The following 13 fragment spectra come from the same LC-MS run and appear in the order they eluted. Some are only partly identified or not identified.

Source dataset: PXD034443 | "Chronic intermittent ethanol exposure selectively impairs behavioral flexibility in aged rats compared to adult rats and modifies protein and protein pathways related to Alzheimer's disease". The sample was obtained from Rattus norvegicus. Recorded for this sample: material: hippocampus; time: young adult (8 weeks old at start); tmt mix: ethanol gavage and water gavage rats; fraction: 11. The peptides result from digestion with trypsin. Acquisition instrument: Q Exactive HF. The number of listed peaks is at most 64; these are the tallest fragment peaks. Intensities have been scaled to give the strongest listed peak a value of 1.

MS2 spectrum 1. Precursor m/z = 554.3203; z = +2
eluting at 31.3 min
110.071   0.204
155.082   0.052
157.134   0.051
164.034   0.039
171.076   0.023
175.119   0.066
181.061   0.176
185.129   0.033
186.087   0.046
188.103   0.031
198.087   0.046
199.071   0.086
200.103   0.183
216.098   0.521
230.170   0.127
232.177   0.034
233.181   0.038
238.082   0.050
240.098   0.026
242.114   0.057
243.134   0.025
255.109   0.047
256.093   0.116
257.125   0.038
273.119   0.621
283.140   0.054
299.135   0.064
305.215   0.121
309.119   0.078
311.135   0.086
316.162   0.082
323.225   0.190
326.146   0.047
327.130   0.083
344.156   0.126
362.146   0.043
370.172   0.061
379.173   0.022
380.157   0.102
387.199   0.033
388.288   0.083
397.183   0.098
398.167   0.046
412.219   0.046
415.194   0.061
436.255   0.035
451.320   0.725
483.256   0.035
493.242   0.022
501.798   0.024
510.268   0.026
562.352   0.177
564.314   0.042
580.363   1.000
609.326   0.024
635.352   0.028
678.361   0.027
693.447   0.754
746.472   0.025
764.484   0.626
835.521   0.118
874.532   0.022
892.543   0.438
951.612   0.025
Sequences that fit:
* SQGAALEK[+304.2071] | very high
Formula: C41[13C]7H83N11[15N]2O16
Source protein: Malate dehydrogenase, cytoplasmic (Mdh1, O88989)
Protein's organism: Rattus norvegicus
Observed mass: 1106.626 Da
Residues whose order the peaks leave open: S1-Q2
Peak assignments:
580.363: y2
693.447: y3
451.320: y1
764.484: y4
273.119: b3
216.098: b2
892.543: y6
200.103: int. GAA
562.352: y2-H2O
344.156: b4
305.215: intact tag
835.521: y5
256.093: b3-NH3
397.183: b5-H2O
199.071: b2-NH3
327.130: b4-NH3
316.162: a4
415.194: b5
157.134: int. AL-CO
326.146: b4-H2O
255.109: b3-H2O
398.167: b5-NH3
186.087: int. QG
198.087: b2-H2O
257.125: int. QGA
185.129: int. AL
387.199: a5
188.103: a2
510.268: b6-H2O
746.472: y4-H2O
243.134: int. LE
501.798: y7-H2O²⁺
874.532: y6-H2O

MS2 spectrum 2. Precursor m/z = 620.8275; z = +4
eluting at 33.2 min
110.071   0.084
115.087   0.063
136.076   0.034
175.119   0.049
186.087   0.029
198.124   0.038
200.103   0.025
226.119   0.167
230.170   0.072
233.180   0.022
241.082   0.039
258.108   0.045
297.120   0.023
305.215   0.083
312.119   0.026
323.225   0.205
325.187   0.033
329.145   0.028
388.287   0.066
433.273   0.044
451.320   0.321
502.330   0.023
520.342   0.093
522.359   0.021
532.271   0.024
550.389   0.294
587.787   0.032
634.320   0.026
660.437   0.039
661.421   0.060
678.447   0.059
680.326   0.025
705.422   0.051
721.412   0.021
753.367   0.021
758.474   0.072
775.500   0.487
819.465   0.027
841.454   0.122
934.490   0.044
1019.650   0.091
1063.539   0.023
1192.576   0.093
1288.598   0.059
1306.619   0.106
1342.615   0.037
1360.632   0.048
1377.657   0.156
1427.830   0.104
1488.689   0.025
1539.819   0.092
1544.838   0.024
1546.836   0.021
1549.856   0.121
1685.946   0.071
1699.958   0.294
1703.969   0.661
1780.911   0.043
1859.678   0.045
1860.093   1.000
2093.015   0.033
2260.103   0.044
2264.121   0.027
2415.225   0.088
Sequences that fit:
* SK[+304.2071]GQNDEENAQEAPQVK[+304.2071] | very high
Formula: C91[13C]14H172N26[15N]4O38
Observed mass: 2479.281 Da
Residues whose order the peaks leave open: S1-K2, G3-Q4, E12-A13
Peak assignments:
775.500: y4
451.320: y1
550.389: y2
1377.657: b10
1306.619: b9
520.342: b2
1192.576: b8
305.215: intact tag
758.474: y4-NH3
661.421: y3-NH3
678.447: y3
1288.598: b9-H2O
705.422: b4
1360.632: b10-NH3
934.490: b6
660.437: y3-H2O
325.187: int. PQV
587.787: b8-H2O²⁺
329.145: int. AQE
819.465: b5
1488.689: b11-NH3
680.326: b10-H2O²⁺
532.271: b7²⁺
1063.539: b7
502.330: b2-H2O
753.367: b11²⁺

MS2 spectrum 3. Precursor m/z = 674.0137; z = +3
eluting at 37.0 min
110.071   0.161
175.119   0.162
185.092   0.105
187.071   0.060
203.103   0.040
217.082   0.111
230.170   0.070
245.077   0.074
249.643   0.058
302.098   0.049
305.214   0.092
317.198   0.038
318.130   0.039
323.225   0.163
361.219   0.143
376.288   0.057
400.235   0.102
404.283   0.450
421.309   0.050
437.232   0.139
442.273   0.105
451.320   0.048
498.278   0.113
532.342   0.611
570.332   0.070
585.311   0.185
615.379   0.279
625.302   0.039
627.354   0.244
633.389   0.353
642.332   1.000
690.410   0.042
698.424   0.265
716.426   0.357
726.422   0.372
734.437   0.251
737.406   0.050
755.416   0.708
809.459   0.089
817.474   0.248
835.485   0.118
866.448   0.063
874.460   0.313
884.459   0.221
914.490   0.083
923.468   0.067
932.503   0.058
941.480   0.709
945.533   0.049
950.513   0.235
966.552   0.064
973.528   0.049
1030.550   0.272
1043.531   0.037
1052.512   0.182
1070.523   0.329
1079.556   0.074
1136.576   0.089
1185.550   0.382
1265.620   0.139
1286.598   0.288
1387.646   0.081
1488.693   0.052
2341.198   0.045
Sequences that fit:
* [+304.2071]-VQTTTDEGELGSHSVR | very high
Formula: C77[13C]7H139N23[15N]2O32
Source protein: Microtubule-associated protein 2 (Map2, P15146)
Protein's organism: Rattus norvegicus
Observed mass: 2019.019 Da
Specificity: one end was not made by the enzyme
Residues whose order the peaks leave open: S14-V15
Peak assignments:
642.332: y6
941.480: y9
755.416: y7
532.342: b2
404.283: b1
1185.550: y11
716.426: b4-H2O
633.389: b3
1070.523: y10
1286.598: y12
615.379: b3-H2O
734.437: b4
817.474: b5-H2O
950.513: b6
884.459: y8
585.311: y5
1052.512: y10-H2O
175.119: y1
110.071: imm(H)
361.219: y3
1265.620: b9
835.485: b5
498.278: y4
217.082: int. TD
185.092: int. TT-H2O
305.214: intact tag
1136.576: b8
1387.646: y13
1079.556: b7
245.077: int. DE
923.468: b15²⁺
866.448: y8-H2O
187.071: int. EG
932.503: b6-H2O
249.643: y4²⁺
376.288: a1
1488.693: y14
737.406: y7-H2O
302.098: int. DEG
203.103: int. TT
318.130: int. TTD
625.302: y6-NH3

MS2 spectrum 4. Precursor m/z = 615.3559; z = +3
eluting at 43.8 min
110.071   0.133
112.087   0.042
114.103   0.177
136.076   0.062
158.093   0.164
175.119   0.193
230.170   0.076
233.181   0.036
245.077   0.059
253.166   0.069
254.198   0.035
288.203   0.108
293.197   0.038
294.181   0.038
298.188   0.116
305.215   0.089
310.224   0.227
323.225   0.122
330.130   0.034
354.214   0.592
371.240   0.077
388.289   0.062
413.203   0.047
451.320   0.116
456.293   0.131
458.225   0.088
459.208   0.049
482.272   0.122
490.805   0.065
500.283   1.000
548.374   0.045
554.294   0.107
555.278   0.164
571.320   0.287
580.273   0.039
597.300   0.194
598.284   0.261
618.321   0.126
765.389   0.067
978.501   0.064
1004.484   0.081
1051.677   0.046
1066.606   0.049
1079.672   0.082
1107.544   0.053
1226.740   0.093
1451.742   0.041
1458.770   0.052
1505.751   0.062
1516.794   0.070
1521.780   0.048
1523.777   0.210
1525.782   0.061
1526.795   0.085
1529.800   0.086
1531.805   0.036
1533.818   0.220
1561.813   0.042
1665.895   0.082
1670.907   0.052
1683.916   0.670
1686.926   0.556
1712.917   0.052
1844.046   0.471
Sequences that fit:
* [+304.2071]-K[+304.2071]ENVFPGSTTR | high
Formula: C69[13C]14H136N18[15N]4O24
Source protein: Protein kinase C gamma type (Prkcg, P63319)
Protein's organism: Rattus norvegicus
Observed mass: 1843.046 Da
Specificity: one end was not made by the enzyme
Residues whose order the peaks leave open: P6-T10
Peak assignments:
1844.046: precursor
175.119: y1
158.093: y1-NH3
618.321: y6
1226.740: b5
305.215: intact tag
1079.672: b4
765.389: y7
490.805: b3²⁺
978.501: y9
1107.544: y10
1051.677: a4
112.087: imm(R-NH3)

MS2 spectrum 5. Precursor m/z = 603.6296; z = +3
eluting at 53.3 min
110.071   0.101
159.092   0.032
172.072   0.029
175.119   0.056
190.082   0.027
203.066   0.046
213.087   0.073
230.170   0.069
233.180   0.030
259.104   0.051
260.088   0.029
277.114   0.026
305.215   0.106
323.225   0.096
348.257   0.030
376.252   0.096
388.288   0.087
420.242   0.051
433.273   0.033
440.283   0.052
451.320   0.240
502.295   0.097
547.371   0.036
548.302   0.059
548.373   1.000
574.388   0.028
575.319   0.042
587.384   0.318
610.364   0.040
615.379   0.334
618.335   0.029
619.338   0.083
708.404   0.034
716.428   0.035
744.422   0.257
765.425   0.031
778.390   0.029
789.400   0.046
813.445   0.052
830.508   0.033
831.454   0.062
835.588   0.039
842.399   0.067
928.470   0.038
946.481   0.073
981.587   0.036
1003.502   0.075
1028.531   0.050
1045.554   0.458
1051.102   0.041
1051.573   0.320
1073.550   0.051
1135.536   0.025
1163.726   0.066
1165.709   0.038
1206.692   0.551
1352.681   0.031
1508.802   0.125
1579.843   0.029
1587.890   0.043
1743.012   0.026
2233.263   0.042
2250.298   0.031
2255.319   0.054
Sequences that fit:
* [+304.2071]-AGS[+79.9663]LESDGC[+57.0215]PK[+304.2071] | very high
Formula: C60[13C]14H124N15[15N]4O28PS
Source protein: Methyl-CpG-binding protein 2 (Mecp2, Q00566)
Protein's organism: Rattus norvegicus
Observed mass: 1807.867 Da
Residues whose order the peaks leave open: S3-E5, S6-D7
Peak assignments:
548.373: y2
615.379: b4-H3PO4
744.422: b5-H3PO4
451.320: y1
305.215: intact tag
502.295: b3-H3PO4
376.252: b1
1003.502: b8-H3PO4
946.481: b7-H3PO4
842.399: b5
831.454: b6-H3PO4
708.404: y3
433.273: b2
765.425: y4
348.257: a1
260.088: int. SDG

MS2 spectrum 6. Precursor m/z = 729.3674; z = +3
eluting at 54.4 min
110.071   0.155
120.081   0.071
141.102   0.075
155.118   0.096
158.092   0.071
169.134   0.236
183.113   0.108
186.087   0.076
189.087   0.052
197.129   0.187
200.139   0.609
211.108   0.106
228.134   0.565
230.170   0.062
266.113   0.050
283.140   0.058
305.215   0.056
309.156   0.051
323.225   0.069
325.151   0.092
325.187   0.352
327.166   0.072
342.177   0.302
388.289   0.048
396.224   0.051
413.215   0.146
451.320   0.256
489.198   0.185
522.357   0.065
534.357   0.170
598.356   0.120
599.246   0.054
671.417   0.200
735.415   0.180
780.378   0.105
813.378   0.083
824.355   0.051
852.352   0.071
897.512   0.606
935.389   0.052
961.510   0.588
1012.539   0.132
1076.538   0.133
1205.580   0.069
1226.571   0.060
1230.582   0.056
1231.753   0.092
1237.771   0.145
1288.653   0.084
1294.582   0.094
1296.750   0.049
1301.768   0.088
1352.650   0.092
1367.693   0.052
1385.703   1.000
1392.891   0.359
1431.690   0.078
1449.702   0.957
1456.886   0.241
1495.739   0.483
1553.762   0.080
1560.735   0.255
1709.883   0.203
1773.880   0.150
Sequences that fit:
* NLNAPVQPFEDPEHM[+15.9949]K[+304.2071] | very high
Formula: C90[13C]7H149N23[15N]2O30S
Source protein: Prolow-density lipoprotein receptor-related protein 1 (Lrp1, G3V928)
Protein's organism: Rattus norvegicus
Observed mass: 2185.080 Da
Residues whose order the peaks leave open: N1-L2, P5-Q7, P12-E13
Peak assignments:
1385.703: y9-CH4SO
1449.702: y9
200.139: a2
897.512: y5-CH4SO
961.510: y5
228.134: b2
325.187: int. PVQ
342.177: b3
451.320: y1
1560.735: y10-NH3
169.134: int. PV-CO
1709.883: y12-CH4SO
671.417: y3-CH4SO
197.129: int. PV
489.198: int. PFED
735.415: y3
534.357: y2-CH4SO
110.071: imm(H)
1773.880: y12
413.215: b4
1076.538: y6
1012.539: y6-CH4SO
598.356: y2
211.108: b2-NH3
780.378: y10-H2O²⁺
1352.650: y8
325.151: b3-NH3
1288.653: y8-CH4SO
1431.690: y9-H2O
186.087: int. NA
158.092: int. NA-CO
120.081: imm(F)
1205.580: y7
283.140: int. NAP
305.215: intact tag
396.224: int. LNAP

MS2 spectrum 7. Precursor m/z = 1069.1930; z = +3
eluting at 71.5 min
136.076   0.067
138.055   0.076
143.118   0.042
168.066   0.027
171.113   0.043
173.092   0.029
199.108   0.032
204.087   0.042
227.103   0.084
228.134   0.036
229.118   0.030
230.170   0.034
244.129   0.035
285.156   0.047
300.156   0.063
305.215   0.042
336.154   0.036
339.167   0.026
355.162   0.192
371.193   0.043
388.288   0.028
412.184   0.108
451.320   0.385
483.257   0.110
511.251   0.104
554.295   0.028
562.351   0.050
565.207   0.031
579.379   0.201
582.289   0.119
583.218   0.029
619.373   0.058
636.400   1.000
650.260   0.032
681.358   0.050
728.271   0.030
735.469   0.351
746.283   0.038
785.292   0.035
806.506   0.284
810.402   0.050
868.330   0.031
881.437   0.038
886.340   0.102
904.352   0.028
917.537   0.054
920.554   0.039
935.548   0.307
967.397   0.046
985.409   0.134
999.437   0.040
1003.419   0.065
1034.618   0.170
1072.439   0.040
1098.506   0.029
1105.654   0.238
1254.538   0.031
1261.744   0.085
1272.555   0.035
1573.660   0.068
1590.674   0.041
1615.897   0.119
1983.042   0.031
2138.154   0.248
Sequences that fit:
* TAYSC[+57.0215]YGTVSSLNGEPEQGVAVEAVGQK[+304.2071] | very high
Formula: C131[13C]7H218N34[15N]2O49S
Source protein: Nodal modulator 1 (Nomo1, D3ZSA9)
Protein's organism: Rattus norvegicus
Observed mass: 3204.557 Da
Residues whose order the peaks leave open: T1-A2, S4-C5, G7-T8, S10-E15, P16-Q18, G19-V20
Peak assignments:
636.400: y3
451.320: y1
735.469: y4
935.548: y6
806.506: y5
1105.654: y8
579.379: y2
355.162: int. PEQ
1034.618: y7
985.409: b9-H2O
1615.897: y13
582.289: int. PEQGVA
412.184: int. PEQG
511.251: int. PEQGV
886.340: b8-H2O
1261.744: y10
227.103: int. EP
1573.660: b15-NH3
136.076: imm(Y)
1003.419: b9
300.156: int. AVE
619.373: y3-NH3
917.537: y6-H2O
562.351: y2-NH3
285.156: int. LNG
371.193: int. AVEA
171.113: int. VA
305.215: intact tag
143.118: int. VA-CO
1590.674: b15
1072.439: b10-H2O
746.283: b6
228.134: int. LN
336.154: b3
1272.555: b12-H2O
785.292: b7-H2O
199.108: int. EP-CO
565.207: b5-H2O
229.118: int. VE
728.271: b6-H2O
583.218: b5
173.092: b2
904.352: b8

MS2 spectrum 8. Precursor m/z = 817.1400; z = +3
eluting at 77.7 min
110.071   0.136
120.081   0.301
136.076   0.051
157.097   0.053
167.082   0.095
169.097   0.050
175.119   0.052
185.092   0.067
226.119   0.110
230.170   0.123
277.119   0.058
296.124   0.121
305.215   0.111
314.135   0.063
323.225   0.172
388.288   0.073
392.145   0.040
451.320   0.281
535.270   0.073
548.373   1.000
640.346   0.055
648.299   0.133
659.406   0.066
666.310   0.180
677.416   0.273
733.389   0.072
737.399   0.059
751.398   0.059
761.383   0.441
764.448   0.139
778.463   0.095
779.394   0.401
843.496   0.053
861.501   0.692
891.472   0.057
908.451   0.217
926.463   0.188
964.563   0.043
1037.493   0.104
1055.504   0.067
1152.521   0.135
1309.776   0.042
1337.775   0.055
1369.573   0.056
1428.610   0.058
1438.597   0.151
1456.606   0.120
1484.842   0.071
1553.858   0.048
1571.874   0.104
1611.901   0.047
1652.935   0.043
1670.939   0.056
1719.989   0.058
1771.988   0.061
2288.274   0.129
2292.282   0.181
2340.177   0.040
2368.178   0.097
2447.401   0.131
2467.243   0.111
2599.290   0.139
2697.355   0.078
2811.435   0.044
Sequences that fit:
* [+304.2071]-LDK[+304.2071]EGWFSVTPEK[+304.2071] isolated at M+1 | high
Formula: C95[13C]21H181N19[15N]6O31
Source protein: Trimethylguanosine synthase (Tgs1, P85107)
Protein's organism: Rattus norvegicus
Observed mass: 2448.398 Da (M+1 peak)
Residues whose order the peaks leave open: L1-W6, P11-E12
Peak assignments:
120.081: imm(F)
451.320: y1
677.416: y3
305.215: intact tag
1571.874: b8
778.463: y4
733.389: y10-H2O²⁺
1484.842: b7
659.406: y3-H2O
1771.988: b10
1670.939: b9
1337.775: b6
1553.858: b8-H2O
1652.935: b9-H2O
964.563: y6
1309.776: a6

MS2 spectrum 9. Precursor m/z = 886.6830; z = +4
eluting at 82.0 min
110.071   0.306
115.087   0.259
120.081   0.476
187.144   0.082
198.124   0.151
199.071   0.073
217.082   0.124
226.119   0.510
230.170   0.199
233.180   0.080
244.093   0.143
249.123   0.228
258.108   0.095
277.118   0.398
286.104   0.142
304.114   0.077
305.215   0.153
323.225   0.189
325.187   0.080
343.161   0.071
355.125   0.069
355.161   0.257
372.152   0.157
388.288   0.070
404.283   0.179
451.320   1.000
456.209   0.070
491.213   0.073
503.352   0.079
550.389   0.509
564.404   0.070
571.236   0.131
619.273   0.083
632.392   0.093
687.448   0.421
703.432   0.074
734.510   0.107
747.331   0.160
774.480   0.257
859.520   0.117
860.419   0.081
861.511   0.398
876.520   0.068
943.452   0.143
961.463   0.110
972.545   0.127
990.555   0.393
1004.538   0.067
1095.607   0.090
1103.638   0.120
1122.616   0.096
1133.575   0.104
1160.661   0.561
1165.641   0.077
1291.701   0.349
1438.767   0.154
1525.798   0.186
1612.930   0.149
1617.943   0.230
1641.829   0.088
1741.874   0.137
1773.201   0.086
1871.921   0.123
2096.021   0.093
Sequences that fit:
* FEVDQQLTLSSEAPQETDSFMGIESSHVK[+304.2071] | very high
Formula: C147[13C]7H240N36[15N]2O55S
Source protein: Microtubule-associated protein 2 (Map2, P15146)
Protein's organism: Rattus norvegicus
Observed mass: 3542.703 Da
Residues whose order the peaks leave open: F1-E2, V3-D4, L9-A13, P14-E16, T17-D18
Peak assignments:
451.320: y1
1160.661: y8
226.119: int. PQ
550.389: y2
120.081: imm(F)
687.448: y3
277.118: b2
861.511: y5
990.555: y6
1291.701: y9
110.071: imm(H)
774.480: y4
355.161: int. PQE
249.123: a2
1525.798: y11
747.331: b6
372.152: int. DQQ
1438.767: y10
305.215: intact tag
198.124: int. PQ-CO
244.093: int. DQ
943.452: b8-H2O
286.104: int. SSE-H2O
1741.874: y13
571.236: int. PQETD
972.545: y6-H2O
217.082: int. SE
1103.638: y7
961.463: b8
258.108: int. QE
2096.021: y16
619.273: b5
860.419: b7
304.114: int. SSE
491.213: b4
199.071: int. SE-H2O
343.161: int. VDQ
456.209: int. PQET

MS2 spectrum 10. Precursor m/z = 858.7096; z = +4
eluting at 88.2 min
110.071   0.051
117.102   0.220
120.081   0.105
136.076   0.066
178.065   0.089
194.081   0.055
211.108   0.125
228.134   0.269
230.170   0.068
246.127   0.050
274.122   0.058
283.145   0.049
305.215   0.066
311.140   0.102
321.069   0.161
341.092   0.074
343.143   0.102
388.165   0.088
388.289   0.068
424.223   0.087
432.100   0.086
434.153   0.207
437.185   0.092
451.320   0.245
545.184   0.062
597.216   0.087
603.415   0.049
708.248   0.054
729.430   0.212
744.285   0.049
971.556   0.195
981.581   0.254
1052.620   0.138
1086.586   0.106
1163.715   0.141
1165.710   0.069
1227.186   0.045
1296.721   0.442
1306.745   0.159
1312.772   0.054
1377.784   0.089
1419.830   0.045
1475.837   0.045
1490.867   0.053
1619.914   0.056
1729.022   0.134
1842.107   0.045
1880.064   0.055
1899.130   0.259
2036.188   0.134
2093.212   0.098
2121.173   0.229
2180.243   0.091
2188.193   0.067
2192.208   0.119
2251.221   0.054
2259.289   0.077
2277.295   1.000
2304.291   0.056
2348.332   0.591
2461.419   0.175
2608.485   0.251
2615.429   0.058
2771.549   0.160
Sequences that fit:
* VQC[+57.0215]C[+57.0215]LYFIAPSGHGLK[+304.2071]PLDIEFMK[+304.2071] | very high
Formula: C145[13C]14H249N33[15N]4O40S3
Observed mass: 3430.809 Da
Residues whose order the peaks leave open: V1-Q2, C4-L5, P17-L18, I20-E21, F22-M23
Peak assignments:
2277.295: y15
2348.332: y16
1296.721: y8
228.134: b2
1899.130: y11
2608.485: y18
451.320: y1
729.430: y3
434.153: int. C[+57.0215]C[+57.0215]L
971.556: y5
2461.419: y17
321.069: int. C[+57.0215]C[+57.0215]
2771.549: y19
1729.022: y9
2036.188: y12
211.108: b2-NH3
1086.586: y6
120.081: imm(F)
311.140: int. YF
2093.212: y13
437.185: int. C[+57.0215]LY
2180.243: y14
388.165: b3
597.216: int. C[+57.0215]C[+57.0215]LY
424.223: int. LYF
2259.289: y15-H2O
305.215: intact tag
136.076: imm(Y)
274.122: int. C[+57.0215]L
110.071: imm(H)
246.127: int. C[+57.0215]L-CO
603.415: int. GLK[+304.2071]
283.145: int. YF-CO
1842.107: y10

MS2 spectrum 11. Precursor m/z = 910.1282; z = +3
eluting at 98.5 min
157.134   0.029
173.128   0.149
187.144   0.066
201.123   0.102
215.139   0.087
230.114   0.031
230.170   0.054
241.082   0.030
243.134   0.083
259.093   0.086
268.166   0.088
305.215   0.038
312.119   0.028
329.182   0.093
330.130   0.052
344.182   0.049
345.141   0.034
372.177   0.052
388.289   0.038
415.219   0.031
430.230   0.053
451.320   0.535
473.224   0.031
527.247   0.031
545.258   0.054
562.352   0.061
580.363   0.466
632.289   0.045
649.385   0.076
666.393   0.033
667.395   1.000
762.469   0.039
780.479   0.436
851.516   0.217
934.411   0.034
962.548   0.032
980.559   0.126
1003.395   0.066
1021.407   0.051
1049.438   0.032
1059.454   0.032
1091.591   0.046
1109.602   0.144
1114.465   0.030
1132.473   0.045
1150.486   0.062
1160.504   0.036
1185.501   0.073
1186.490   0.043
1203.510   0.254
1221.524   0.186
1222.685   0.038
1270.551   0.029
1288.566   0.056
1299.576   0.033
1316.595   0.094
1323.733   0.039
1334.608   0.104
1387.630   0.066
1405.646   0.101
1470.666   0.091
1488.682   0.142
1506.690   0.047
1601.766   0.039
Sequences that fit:
* SLQTDSSNTDTALATLEEALSEK[+304.2071] | very high
Formula: C107[13C]7H191N27[15N]2O47
Observed mass: 2727.363 Da
Residues whose order the peaks leave open: S1-L2, S7-T9
Peak assignments:
667.395: y3
451.320: y1
580.363: y2
780.479: y4
1203.510: b12-H2O
851.516: y5
1221.524: b12
173.128: a2
1109.602: y7
1488.682: b15-H2O
980.559: y6
1334.608: b13
201.123: b2
1405.646: b14
1316.595: b13-H2O
329.182: b3
215.139: int. TL
259.093: int. EE
243.134: int. LE
649.385: y3-H2O
1387.630: b14-H2O
187.144: int. TL-CO
1150.486: b11
562.352: y2-H2O
545.258: b5
430.230: b4
372.177: int. LEE
330.130: int. EEA
344.182: int. TLE
1506.690: b15
1091.591: y7-H2O
632.289: b6
1132.473: b11-H2O
1601.766: b16-H2O
762.469: y4-H2O
1323.733: y9
305.215: intact tag
1222.685: y8
934.411: b9
345.141: int. QTD
1049.438: b10
962.548: y6-H2O
415.219: int. ATLE
527.247: b5-H2O
230.114: int. QT
473.224: int. TLEE
241.082: int. EE-H2O
312.119: int. EEA-H2O

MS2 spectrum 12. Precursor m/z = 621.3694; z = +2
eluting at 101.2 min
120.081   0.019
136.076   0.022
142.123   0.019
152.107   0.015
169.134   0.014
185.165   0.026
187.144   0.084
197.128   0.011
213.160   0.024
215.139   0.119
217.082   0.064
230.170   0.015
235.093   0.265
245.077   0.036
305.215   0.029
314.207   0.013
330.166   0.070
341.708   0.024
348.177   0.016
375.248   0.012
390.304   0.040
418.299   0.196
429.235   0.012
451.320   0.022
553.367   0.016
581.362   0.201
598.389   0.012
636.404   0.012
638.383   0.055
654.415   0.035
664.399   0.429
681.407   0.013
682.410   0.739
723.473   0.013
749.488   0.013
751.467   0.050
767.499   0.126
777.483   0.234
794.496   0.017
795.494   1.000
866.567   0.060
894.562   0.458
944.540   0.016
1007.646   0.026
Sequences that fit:
* [+304.2071]-LYTLVLTD | high
Formula: C52[13C]7H97N9[15N]2O17
Observed mass: 1240.724 Da
Specificity: one end was not made by the enzyme
Residues whose order the peaks leave open: T7-D8
Peak assignments:
795.494: b4
682.410: b3
894.562: b5
664.399: b3-H2O
235.093: y2
777.483: b4-H2O
581.362: b2
418.299: b1
767.499: a4
215.139: int. TL
187.144: int. TL-CO
330.166: y3-H2O
217.082: y2-H2O
866.567: a5
390.304: a1
654.415: a3
305.215: intact tag
1007.646: b6
185.165: int. LV-CO
213.160: int. LV
136.076: imm(Y)
553.367: a2
348.177: y3
314.207: int. TLV
429.235: y4-H2O
197.128: int. TL-H2O

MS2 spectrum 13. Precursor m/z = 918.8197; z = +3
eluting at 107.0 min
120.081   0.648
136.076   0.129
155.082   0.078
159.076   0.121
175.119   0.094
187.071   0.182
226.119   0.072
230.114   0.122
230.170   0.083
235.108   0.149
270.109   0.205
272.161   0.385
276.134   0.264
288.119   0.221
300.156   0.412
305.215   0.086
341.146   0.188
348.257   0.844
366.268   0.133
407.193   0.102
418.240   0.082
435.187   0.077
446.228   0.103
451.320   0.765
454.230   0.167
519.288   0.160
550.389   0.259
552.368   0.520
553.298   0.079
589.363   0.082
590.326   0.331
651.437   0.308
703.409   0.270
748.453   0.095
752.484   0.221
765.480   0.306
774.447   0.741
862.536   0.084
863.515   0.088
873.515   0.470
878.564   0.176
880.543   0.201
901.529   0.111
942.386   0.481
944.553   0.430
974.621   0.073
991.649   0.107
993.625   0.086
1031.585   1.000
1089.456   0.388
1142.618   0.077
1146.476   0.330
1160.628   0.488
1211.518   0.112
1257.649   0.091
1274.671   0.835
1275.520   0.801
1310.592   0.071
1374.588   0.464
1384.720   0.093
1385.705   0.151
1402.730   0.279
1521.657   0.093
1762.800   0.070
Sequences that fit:
* [+304.2071]-MEM[+15.9949]DDFGEVFQIILNTVK[+304.2071] isolated at M+1 | moderate
* [+304.2071]-M[+15.9949]EMDDFGEVFQIILNTVK[+304.2071] isolated at M+1 | very low
Too few site-determining ions to place the modification firmly.
Observed mass: 2753.437 Da (M+1 peak)
Peak assignments (best match):
1275.520: b8
451.320: y1
120.081: imm(F)
942.386: b5
1374.588: b9
1089.456: b6
1146.476: b7
651.437: y3
765.480: y4
550.389: y2
878.564: y5
1211.518: b8-CH4SO
991.649: y6
748.453: y4-NH3
1521.657: b10
305.215: intact tag
974.621: y6-NH3
1310.592: b9-CH4SO
1762.800: b12